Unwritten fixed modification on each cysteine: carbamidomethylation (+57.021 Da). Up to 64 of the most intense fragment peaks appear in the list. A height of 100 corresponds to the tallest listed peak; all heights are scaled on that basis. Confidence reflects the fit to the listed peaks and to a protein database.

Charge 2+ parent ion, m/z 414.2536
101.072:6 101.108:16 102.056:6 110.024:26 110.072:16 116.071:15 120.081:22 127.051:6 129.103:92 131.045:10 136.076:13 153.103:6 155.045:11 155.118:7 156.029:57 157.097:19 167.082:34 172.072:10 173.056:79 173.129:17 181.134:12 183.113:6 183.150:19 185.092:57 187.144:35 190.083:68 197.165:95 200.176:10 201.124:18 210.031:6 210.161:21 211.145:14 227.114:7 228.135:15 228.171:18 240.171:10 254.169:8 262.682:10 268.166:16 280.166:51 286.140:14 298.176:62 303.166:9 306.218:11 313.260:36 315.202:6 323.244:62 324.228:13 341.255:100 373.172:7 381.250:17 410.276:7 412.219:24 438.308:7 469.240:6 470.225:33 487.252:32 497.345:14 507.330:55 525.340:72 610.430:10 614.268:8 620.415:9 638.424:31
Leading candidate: KVIPSLNG (99%)
Modifications: none | Molecular formula: C37H66N10O11 | Mass error: +1.7 ppm | Intensity explained: 66% | Bond coverage: 5 of 7 | Observed mass: 826.493 Da | Order taken from the database: K1-V2, N7-G8
Assigned peaks:
- 101.108: a1
- 157.097: int(PS-28)
- 167.082: int(PS-18)
- 172.072: y2-18
- 173.056: y2-17
- 173.129: int(SL-28)
- 183.113: int(SL-18)
- 185.092: int(PS)
- 190.083: y2
- 200.176: a2
- 201.124: int(SL)
- 210.161: b2-18
- 211.145: b2-17
- 228.135: int(LN)
- 228.171: b2
- 254.169: b5-18^2
- 280.166: int(IPS-18)
- 286.140: y3-17
- 298.176: int(IPS)
- 303.166: y3
- 313.260: a3
- 323.244: b3-18
- 324.228: b3-17
- 341.255: b3
- 373.172: y4-17
- 412.219: int(PSLN)
- 438.308: b4
- 469.240: y5-18
- 470.225: y5-17
- 487.252: y5
- 497.345: a5
- 507.330: b5-18
- 525.340: b5
- 610.430: a6
- 620.415: b6-18
- 638.424: b6

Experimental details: In terms of species, the sample is from Macrostomum lignano. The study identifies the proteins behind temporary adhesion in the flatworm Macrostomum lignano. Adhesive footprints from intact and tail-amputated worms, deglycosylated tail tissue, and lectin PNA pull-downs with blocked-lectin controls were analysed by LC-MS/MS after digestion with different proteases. Recorded for this sample: strain: DV1; material: tail tissue; extract: deglycosylated. The digestion used Lys-N. Spectra were acquired by HCD fragmentation; the instrument was Q Exactive.